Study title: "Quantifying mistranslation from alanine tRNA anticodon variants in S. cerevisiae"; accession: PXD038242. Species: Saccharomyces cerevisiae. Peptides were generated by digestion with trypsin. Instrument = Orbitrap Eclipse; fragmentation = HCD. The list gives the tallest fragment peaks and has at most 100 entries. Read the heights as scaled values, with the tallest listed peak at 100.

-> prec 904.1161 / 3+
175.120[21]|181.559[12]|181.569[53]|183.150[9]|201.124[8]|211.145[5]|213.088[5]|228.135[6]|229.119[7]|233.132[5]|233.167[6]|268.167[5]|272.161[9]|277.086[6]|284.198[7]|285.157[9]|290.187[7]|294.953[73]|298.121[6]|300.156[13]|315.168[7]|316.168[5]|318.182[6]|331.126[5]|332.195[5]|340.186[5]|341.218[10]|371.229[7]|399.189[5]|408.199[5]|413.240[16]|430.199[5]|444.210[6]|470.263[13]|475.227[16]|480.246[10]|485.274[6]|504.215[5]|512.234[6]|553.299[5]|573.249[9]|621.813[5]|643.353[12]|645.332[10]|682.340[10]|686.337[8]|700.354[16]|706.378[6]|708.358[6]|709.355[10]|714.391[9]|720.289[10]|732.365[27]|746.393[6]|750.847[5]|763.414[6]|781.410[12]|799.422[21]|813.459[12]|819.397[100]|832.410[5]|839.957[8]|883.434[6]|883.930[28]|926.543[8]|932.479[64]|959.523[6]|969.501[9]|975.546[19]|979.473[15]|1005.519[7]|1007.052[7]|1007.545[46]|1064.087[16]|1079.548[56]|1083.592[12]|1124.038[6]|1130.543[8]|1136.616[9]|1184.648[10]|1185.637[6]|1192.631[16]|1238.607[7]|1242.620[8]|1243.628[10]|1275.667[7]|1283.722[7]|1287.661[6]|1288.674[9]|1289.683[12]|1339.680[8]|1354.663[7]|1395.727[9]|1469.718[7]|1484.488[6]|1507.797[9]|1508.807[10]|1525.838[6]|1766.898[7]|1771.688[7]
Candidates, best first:
#1 LDAETK(+42.01)VSENLEM(+15.99)LFLSSK(+42.01)NADR (prob. 90%)
Mods: acetylation on K6, oxidation on M13 and acetylation on K19
Molecular formula: C115H188N30O43S
Monoisotopic mass: 2709.3167 Da
Mass error: +3.6 ppm
Share of listed intensity explained: 40%
Residues whose order the peaks leave open: L1-D2, E4-K6, S8-L11, N20-D22
Peak identities: y1 = 175.120; a2 = 201.124; b2 = 229.119; a3 = 272.161; b3 = 300.156; internal-SEN = 331.126; internal-TK(+42.01)V = 371.229; internal-M(+15.99)LF = 408.199; internal-SENL = 444.210; y4 = 475.227; internal-NLEM(+15.99) = 504.215; b5-H2O = 512.234; b11^2 = 621.813; y5 = 645.332; b6-H2O = 682.340; b12^2 = 686.337; b6 = 700.354; y6 = 732.365; b13-H2O^2 = 750.847; b7-H2O = 781.410; b7 = 799.422; y7 = 819.397; y8 = 932.479; y9 = 1079.548; y10 = 1192.631; b11 = 1242.620; b11 iso1 = 1243.628; y11-CH4SO = 1275.667; y11 = 1339.680